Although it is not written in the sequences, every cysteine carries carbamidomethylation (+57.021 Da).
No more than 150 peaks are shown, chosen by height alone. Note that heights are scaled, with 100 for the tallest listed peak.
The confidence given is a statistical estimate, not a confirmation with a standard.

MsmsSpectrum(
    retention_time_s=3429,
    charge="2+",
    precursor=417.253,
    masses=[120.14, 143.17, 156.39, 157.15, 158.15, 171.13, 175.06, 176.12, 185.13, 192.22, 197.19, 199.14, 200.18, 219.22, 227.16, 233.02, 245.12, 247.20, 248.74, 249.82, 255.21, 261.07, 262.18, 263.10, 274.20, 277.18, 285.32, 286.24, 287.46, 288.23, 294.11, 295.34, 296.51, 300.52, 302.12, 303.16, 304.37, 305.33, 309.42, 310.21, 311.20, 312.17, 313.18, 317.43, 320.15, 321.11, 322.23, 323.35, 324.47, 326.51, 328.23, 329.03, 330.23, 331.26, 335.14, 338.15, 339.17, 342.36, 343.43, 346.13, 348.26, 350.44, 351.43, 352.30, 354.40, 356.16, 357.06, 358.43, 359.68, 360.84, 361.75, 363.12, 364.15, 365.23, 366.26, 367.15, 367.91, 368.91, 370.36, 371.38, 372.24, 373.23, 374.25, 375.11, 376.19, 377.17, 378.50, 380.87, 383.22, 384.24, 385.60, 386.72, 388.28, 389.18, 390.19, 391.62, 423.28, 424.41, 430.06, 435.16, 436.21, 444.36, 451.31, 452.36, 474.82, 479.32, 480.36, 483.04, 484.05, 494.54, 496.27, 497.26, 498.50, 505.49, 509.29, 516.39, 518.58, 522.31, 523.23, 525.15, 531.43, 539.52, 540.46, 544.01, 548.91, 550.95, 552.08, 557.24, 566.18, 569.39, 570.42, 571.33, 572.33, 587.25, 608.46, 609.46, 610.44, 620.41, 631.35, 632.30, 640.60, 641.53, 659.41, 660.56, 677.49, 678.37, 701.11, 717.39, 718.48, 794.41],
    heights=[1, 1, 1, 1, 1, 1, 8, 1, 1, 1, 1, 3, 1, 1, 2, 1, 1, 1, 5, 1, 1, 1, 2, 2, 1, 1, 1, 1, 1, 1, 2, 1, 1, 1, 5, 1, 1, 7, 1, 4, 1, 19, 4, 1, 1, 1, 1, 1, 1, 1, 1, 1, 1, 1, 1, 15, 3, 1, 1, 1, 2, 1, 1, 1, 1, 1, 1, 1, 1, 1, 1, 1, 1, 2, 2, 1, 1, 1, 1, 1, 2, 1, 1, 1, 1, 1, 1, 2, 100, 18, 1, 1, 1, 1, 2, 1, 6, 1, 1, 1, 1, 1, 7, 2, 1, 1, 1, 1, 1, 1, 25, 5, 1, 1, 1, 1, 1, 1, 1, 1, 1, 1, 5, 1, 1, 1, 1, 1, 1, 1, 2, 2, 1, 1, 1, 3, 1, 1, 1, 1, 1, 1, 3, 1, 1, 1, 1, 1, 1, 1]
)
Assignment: (pyro)-QLLIAHR
Reliability: very strong, 99%
Modified residues: cyclisation to pyroglutamate on the N-terminus | Matched intensity: 67% | Bonds covered: 5 of 6 | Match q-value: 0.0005 | Neutral mass: 832.491 Da | Order taken from the database: Q1-L2
Annotated peaks:
m/z 175.06: y1
m/z 312.17: y2
m/z 383.22: y3
m/z 496.27: y4
m/z 248.74: y4^2
m/z 609.46: y5
m/z 305.33: y5^2
m/z 338.15: b3
m/z 451.31: b4
m/z 659.41: b6
m/z 294.11: y2-18
m/z 366.26: y3-17
m/z 310.21: a3
m/z 423.28: a4
m/z 367.15: y3-17 iso1
m/z 384.24: y3 iso1
m/z 452.36: b4 iso1
m/z 497.26: y4 iso1
m/z 610.44: y5 iso1
m/z 660.56: b6 iso1

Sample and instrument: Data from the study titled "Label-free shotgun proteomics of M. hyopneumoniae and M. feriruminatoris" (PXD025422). Species listed for the study: Mesomycoplasma hyopneumoniae 232 and Mycoplasma feriruminatoris. Recorded for this sample: strain: 232; material: cells; medium: Hayflick medium without glucose with 0.5% sodium pyruvate; time: 48 h growth. The sample was digested using trypsin. Measured on LTQ Orbitrap Velos (CID). Fragment tolerance: 0.5 m/z.